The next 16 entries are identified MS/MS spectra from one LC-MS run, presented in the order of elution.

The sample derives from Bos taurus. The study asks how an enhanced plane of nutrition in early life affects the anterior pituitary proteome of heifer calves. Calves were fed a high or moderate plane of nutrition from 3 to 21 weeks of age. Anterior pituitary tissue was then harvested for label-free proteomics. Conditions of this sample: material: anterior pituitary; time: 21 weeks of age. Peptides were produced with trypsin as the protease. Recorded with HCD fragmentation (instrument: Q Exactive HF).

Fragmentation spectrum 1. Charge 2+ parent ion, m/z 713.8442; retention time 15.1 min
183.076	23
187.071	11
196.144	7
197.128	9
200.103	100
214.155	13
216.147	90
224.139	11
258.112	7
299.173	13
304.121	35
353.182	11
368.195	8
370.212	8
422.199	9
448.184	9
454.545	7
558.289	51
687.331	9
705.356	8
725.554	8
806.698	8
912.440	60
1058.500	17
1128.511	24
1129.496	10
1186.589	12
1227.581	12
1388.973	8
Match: AQVSEPQEPGQEK
Confidence: 90%
Molecular formula: C59H95N17O24
Calculated mass: 1425.6736 Da
Assigned peaks: b2-17 (183.08) | b2 (200.10) | b3 (299.17) | b4-18 (368.20) | y5 (558.29) | y6 (687.33) | y8 (912.44) | y10 (1128.51) | y11 (1227.58)

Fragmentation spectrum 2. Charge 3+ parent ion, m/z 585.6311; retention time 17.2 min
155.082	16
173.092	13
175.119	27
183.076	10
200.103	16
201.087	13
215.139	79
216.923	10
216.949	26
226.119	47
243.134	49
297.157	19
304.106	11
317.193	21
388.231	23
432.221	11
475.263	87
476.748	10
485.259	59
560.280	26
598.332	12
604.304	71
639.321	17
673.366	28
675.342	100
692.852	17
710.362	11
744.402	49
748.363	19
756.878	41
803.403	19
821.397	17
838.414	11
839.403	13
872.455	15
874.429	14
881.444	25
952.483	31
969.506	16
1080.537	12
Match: LEQARGPEAQAESAAAR
Confidence: 99%
Molecular formula: C71H119N25O27
Calculated mass: 1753.8707 Da
Assigned peaks: int. GP (155.08) | int. EA-28 (173.09) | y1 (175.12) | int. EA-18 (183.08) | int. QA (200.10) | int. EA (201.09) | a2 (215.14) | b2 (243.13) | y3 (317.19) | y4 (388.23) | b8-18^2+ (432.22) | y5 (475.26) | b9^2+ (476.75) | b5 (598.33) | y6 (604.30) | y7 (675.34) | y14^2+ (692.85) | y15-17^2+ (748.36) | y15^2+ (756.88) | y8 (803.40) | y16^2+ (821.40) | y9 (874.43) | b8 (881.44) | b9 (952.48) | b10 (1080.54)

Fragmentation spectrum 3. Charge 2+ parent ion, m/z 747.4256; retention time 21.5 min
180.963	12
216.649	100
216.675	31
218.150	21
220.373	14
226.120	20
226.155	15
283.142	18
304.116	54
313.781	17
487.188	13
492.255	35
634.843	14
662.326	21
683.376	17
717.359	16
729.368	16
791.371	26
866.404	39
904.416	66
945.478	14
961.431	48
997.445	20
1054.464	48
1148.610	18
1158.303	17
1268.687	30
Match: KPPLLNNANSVQAK
Confidence: 90%
Molecular formula: C65H112N20O20
Calculated mass: 1492.8362 Da
Assigned peaks: y2 (218.15) | b2 (226.16) | y12^2+ (634.84) | y13^2+ (683.38) | y9 (945.48) | y12 (1268.69)

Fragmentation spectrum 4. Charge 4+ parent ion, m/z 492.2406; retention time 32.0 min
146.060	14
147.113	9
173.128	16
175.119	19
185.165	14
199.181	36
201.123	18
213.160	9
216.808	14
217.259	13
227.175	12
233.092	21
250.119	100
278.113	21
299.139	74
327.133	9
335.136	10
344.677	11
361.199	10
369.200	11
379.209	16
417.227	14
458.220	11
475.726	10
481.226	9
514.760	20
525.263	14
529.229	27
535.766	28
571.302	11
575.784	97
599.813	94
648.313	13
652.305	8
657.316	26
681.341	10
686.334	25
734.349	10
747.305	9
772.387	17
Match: KVDDGHIININSMC(+57.02)GHR
Confidence: 90%
Molecular formula: C80H132N28O26S2
Calculated mass: 1964.9309 Da
Assigned peaks: y1 (175.12) | y3 (369.20) | b4 (458.22) | y4 (529.23) | b6 (652.31) | y6 (747.31)

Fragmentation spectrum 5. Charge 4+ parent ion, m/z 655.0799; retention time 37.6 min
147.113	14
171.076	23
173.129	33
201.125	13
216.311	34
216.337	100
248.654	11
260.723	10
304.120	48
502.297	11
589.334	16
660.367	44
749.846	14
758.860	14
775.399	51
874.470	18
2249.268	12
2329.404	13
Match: RPDVVENHPDAASQLNVDASGNLAK
Confidence: 90%
Molecular formula: C109H177N35O40
Calculated mass: 2616.2892 Da
Assigned peaks: y1 (147.11) | y2-17 (201.13) | y5 (502.30) | y6 (589.33) | y7 (660.37) | b14-18^2+ (749.85) | b14^2+ (758.86) | y8 (775.40) | y9 (874.47)

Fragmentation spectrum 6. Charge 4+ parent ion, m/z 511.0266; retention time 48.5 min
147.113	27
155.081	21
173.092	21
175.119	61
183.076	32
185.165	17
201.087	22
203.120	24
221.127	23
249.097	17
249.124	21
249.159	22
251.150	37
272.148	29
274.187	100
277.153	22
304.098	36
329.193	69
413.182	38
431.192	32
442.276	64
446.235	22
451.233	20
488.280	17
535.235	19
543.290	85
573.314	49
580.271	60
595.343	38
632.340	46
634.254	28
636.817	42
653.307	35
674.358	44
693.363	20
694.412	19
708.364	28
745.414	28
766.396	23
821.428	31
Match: LRVPEGPGAHEELLPGDVR
Confidence: 90%
Molecular formula: C89H145N27O28
Calculated mass: 2040.0752 Da
Assigned peaks: y1 (175.12) | y5^2+ (272.15) | y2 (274.19) | y4 (446.24) | y5 (543.29) | b12^2+ (636.82) | b13^2+ (693.36)
Probable co-eluting peptide: EAFTMIGPR [z=2] - b2 (201.09) | y3 (329.19) | y4 (442.28) | y5 (573.31) | y7 (821.43)

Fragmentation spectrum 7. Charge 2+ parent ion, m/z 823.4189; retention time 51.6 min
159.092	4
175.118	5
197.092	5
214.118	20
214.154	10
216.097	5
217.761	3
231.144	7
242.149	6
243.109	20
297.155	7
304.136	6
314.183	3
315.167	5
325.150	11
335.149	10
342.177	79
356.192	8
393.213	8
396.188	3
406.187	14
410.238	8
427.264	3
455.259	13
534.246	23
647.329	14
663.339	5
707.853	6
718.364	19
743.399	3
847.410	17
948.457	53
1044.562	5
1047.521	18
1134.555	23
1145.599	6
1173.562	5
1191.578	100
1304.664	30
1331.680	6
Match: VNQIGSVTEAIQAC(+57.02)R
Confidence: 99%
Molecular formula: C67H116N22O24S
Calculated mass: 1644.8254 Da
Assigned peaks: y1 (175.12) | b2-17 (197.09) | b2 (214.12) | int. QI-28 (214.15) | int. QI (242.15) | int. NQ (243.11) | a3 (314.18) | b3-17 (325.15) | y2 (335.15) | b3 (342.18) | int. NQI (356.19) | y3 (406.19) | a4 (427.26) | b4 (455.26) | y4 (534.25) | y5 (647.33) | y13-18^2+ (707.85) | y6 (718.36) | y7 (847.41) | y8 (948.46) | y9 (1047.52) | y10 (1134.56) | y11-18 (1173.56) | y11 (1191.58) | y12 (1304.66)

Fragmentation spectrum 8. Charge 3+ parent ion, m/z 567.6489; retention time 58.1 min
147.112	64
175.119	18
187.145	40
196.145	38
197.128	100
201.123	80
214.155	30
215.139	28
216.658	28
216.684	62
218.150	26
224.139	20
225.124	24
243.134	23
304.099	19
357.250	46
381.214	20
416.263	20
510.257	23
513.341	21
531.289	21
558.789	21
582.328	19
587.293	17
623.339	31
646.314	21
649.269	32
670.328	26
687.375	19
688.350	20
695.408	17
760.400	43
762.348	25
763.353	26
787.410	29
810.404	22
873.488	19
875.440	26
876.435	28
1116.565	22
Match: DRAPFTVTNSVGVPIK
Confidence: 90%
Molecular formula: C76H125N21O23
Calculated mass: 1699.9257 Da
Assigned peaks: y1 (147.11) | y3 (357.25) | y5 (513.34) | b5 (587.29) | b6-18 (670.33) | b6 (688.35) | b7 (787.41)
Probable co-eluting peptide: QLETIDQLHLEYAK [z=3] - y2 (218.15) | y3 (381.21) | y4 (510.26) | y5 (623.34) | y6 (760.40) | y7 (873.49) | y9 (1116.57)

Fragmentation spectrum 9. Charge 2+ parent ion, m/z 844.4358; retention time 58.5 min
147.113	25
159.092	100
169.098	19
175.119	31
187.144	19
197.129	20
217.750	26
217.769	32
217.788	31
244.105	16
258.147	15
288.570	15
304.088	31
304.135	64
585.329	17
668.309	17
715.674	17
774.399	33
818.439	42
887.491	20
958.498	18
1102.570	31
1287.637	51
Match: ITWGQSQLQELQEK
Confidence: 90%
Molecular formula: C74H118N20O25
Calculated mass: 1686.8577 Da
Assigned peaks: y1 (147.11) | W immonium (159.09) | a2 (187.14) | b2-18 (197.13) | int. WG (244.11) | y2-18 (258.15) | y6 (774.40) | y7 (887.49) | y9 (1102.57) | y11 (1287.64)

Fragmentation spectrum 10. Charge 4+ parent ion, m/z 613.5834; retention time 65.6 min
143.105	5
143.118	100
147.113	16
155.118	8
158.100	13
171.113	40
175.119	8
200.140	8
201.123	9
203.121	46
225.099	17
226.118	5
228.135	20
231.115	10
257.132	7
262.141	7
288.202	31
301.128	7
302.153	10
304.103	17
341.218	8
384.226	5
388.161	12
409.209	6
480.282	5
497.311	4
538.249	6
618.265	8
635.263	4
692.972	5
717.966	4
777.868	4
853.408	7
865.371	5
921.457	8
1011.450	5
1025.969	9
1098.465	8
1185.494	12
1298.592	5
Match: GVINIIPGSGGVVGQHLSEHPDIR
Confidence: 90%
Molecular formula: C107H175N33O33
Calculated mass: 2450.3030 Da
Assigned peaks: y1 (175.12) | y2 (288.20) | b4 (384.23) | b5-17 (480.28) | b5 (497.31) | y7 (853.41) | y18^2+ (921.46)

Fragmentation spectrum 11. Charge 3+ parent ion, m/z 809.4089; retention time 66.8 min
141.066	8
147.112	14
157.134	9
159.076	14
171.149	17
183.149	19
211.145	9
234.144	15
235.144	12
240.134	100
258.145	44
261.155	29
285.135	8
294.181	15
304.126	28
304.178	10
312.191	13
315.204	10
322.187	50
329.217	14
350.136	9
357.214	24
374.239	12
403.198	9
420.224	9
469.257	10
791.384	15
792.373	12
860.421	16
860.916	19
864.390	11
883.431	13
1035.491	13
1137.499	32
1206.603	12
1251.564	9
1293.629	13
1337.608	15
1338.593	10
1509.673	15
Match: ALHFEGVEIHSGFQSLNADINK
Confidence: 90%
Molecular formula: C108H164N30O34
Calculated mass: 2425.2026 Da
Assigned peaks: y1 (147.11) | a2 (157.13) | y2 (261.16) | b3-18 (304.18) | b3 (322.19) | y3-17 (357.21) | y3 (374.24) | b4 (469.26) | b8 (883.43) | y11 (1206.60) | y12 (1293.63)

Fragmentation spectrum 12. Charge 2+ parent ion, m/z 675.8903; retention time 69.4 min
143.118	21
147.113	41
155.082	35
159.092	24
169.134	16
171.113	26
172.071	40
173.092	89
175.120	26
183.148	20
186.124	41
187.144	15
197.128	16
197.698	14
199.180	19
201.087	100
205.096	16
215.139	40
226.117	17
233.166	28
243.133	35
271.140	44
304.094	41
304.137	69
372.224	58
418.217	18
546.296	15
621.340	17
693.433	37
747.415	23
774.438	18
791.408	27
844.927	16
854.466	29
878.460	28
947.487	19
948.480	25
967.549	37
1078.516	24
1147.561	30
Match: GNVILAVAEHISK
Confidence: 90%
Molecular formula: C60H103N17O18
Calculated mass: 1349.7667 Da
Assigned peaks: y1 (147.11) | b2 (172.07) | b3 (271.14) | y8 (854.47) | y9 (967.55)

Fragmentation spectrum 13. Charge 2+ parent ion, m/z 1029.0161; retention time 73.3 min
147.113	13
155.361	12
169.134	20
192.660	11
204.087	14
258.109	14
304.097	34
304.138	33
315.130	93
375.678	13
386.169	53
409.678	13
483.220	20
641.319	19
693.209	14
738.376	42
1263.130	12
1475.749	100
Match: (+42.01)-SAGGAPVPPPPNPAMSFPAPR
Confidence: 90%
Molecular formula: C93H141N25O26S
Calculated mass: 2056.0200 Da
Assigned peaks: b3 (258.11) | b4 (315.13) | b5 (386.17) | b6 (483.22) | y12^2+ (641.32) | y14^2+ (738.38) | y14 (1475.75)

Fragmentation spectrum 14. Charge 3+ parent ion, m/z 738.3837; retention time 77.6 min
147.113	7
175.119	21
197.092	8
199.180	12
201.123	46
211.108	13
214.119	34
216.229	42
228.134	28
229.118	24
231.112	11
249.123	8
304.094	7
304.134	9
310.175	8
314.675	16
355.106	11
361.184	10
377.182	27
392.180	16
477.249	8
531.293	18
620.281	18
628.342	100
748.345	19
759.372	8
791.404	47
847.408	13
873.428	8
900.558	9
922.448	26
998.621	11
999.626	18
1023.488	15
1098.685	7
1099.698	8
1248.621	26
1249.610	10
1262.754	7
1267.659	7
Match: LLQDVRQDLADVVQVC(+57.02)EGR
Confidence: 90%
Molecular formula: C92H157N29O32S
Calculated mass: 2212.1270 Da
Assigned peaks: y1 (175.12) | a2 (199.18) | y3 (361.18) | y5 (620.28) | y6 (748.35) | y7 (847.41) | b11 (1267.66)

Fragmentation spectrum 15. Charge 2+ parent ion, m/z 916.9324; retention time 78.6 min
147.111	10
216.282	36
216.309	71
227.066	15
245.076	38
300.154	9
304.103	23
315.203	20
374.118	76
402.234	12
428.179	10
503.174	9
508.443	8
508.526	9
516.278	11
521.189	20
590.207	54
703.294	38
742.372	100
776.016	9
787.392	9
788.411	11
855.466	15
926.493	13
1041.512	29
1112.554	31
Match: (+42.01)-SDEFSLADALPENSPAK
Confidence: 99%
Molecular formula: C79H121N19O31
Calculated mass: 1831.8476 Da
Assigned peaks: y1 (147.11) | b2-18 (227.07) | b2 (245.08) | int. LAD (300.15) | y3 (315.20) | b3 (374.12) | y4 (402.23) | int. PENS (428.18) | b4-18 (503.17) | y5 (516.28) | b4 (521.19) | b5-18 (590.21) | b6-18 (703.29) | y7 (742.37) | y8 (855.47) | y9 (926.49) | y10 (1041.51) | y11 (1112.55)

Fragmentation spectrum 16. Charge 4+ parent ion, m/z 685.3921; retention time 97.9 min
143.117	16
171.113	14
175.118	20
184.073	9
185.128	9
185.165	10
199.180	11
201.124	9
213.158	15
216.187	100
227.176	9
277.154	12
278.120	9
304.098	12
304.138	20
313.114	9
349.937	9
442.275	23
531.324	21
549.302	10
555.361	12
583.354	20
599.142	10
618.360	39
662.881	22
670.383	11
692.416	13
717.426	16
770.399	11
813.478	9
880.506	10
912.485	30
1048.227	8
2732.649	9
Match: RLELASNQLLYLPHDVLAHLPGLR
Confidence: 90%
Molecular formula: C125H204N36O33
Calculated mass: 2737.5392 Da
Assigned peaks: y1 (175.12) | y4 (442.28) | y5 (555.36) | b5 (583.35) | y12^2+ (662.88) | b6 (670.38) | y6 (692.42) | b8 (912.49)